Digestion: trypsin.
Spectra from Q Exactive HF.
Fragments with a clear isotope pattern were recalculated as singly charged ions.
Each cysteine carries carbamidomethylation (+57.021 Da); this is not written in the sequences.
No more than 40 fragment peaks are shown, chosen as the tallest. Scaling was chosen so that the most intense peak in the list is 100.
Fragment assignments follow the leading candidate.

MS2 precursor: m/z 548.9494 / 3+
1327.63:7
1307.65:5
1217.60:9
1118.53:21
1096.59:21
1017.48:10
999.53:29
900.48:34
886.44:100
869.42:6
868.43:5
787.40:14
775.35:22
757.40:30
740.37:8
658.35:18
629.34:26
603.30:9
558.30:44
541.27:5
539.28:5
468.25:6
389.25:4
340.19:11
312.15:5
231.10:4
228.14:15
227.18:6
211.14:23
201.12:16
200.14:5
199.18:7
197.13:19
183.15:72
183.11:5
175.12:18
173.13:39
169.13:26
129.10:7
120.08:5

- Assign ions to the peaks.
  175.12 = y1, 603.30 = y4, 775.35 = y6, 1017.48 = y8, 1118.53 = y9, 1217.60 = y10, 201.12 = b2, 183.11 = b2-H2O, 173.13 = a2

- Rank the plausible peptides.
  TVVQVTELGDQHYR
Assignment confidence: high